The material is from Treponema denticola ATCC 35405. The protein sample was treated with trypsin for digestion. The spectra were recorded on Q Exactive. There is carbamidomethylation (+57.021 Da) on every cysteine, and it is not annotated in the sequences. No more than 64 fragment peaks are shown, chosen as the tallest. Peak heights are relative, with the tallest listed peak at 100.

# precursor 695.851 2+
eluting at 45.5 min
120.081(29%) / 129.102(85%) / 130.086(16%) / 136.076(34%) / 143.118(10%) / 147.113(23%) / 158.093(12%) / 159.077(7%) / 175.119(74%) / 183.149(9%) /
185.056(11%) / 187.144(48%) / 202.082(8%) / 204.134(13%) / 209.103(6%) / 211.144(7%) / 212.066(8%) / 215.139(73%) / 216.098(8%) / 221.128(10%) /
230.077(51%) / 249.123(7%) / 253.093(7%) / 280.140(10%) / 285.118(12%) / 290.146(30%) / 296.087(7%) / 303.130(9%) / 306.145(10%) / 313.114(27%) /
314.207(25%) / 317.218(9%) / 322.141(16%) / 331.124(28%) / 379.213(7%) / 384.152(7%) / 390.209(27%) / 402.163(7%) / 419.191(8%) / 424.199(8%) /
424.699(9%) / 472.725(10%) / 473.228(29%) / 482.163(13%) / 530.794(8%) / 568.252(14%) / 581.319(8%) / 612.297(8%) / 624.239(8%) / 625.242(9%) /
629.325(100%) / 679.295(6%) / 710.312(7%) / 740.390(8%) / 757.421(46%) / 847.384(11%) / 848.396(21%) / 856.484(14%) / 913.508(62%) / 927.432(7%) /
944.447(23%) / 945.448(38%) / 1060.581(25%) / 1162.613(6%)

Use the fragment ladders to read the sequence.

Precursor neutral mass is 1389.687 Da (m/z 695.851, charge state 2+).

For the y series, read from the C-terminus and start from water plus a proton (19.018):
y1 175.119: +156.101 = R
y2 290.146: +115.027 = D
y3 419.191: +129.045 = E
y5 629.325: +210.134 = tentatively L/I + P, order unknown
y6 757.421: +128.096 = K
y7 856.484: +99.063 = V
y8 913.508: +57.024 = G
y9 1060.581: +147.073 = F
Whole peptide (MH+) minus the last y ion: 330.11 = a stretch of undetermined residues

Starting from a proton (1.007), the b series reads from the N-terminus:
b2 230.077: +229.070 = tentatively D + N, order unknown
b3 331.124: +101.047 = T

The steps fix <229.070>TFGVK<210.134>EDR, where a mass stands for residues that they leave open.

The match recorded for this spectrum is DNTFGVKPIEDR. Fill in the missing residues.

Gap 229.070 -> DN (229.070)
Gap 210.134 -> PI (210.137)
The whole peptide comes to 1389.689 Da, against 1389.687 measured.

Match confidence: confident
Ion assignments:
175.119  y1
290.146  y2
419.191  y3
629.325  y5
757.421  y6
379.213  y6++
856.484  y7
913.508  y8
1060.581  y9
530.794  y9++
581.319  y10++
230.077  b2
331.124  b3
158.093  y1-NH3
402.163  y3-NH3
612.297  y5-NH3
740.390  y6-NH3
212.066  b2-H2O
313.114  b3-H2O
202.082  a2
303.130  a3
183.149  int(PI-CO)
211.144  int(PI)
216.098  int(NT)
221.128  int(TF-CO)
249.123  int(TF)
306.145  int(TFG)
120.081  imm. F